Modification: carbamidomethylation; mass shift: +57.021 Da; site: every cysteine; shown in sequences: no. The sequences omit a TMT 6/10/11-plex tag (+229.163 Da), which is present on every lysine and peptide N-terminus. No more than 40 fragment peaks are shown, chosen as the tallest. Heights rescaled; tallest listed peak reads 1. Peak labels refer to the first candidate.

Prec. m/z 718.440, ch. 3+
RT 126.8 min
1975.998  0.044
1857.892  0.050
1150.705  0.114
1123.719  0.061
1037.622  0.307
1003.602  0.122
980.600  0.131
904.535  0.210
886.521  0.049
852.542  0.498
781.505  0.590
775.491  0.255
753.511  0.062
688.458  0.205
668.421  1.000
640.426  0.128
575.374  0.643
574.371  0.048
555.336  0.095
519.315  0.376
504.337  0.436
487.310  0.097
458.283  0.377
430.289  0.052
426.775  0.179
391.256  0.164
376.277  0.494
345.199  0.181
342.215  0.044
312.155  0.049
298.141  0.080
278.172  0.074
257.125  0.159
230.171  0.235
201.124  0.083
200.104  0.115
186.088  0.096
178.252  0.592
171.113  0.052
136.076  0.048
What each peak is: 171.113 [internal GI] | 186.088 [internal QG] | 200.104 [internal AQ] | 201.124 [internal SL] | 230.171 [tag ion] | 257.125 [internal AQG] | 345.199 [b1] | 376.277 [y1] | 430.289 [a2] | 458.283 [b2] | 487.310 [y2-NH3] | 504.337 [y2] | 555.336 [b3] | 575.374 [y3] | 640.426 [a4] | 668.421 [b4] | 688.458 [y4] | 753.511 [a5] | 775.491 [y5] | 781.505 [b5] | 852.542 [b6] | 886.521 [y6-H2O] | 904.535 [y6] | 980.600 [b7] | 1003.602 [y7] | 1037.622 [b8] | 1150.705 [b9]
Top hit: DIPIIAQGIVESLAQK (0.99)
Modified residues: only the fixed ones
Cleavages seen: 15 of 15
From protein: Cyclic nucleotide-binding protein (Dhaf_3170, B8G1E0)
Position in protein: 310-325
Protein's organism: Desulfitobacterium hafniense
Measured neutral mass: 2152.298 Da

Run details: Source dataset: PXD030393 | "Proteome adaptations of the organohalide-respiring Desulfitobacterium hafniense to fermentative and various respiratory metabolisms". Organism(s): Desulfitobacterium hafniense DCB-2. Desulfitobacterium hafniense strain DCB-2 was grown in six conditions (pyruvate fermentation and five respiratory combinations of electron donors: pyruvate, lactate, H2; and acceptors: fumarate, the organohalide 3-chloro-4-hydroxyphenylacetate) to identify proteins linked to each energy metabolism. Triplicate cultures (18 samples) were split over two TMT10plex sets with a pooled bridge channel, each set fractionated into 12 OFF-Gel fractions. Recorded for this sample: strain: DCB-2; material: cells; extract: OFF-Gel peptide fraction; fraction: 01. The protein sample was treated with trypsin for digestion. Measured on Orbitrap Fusion Lumos (HCD).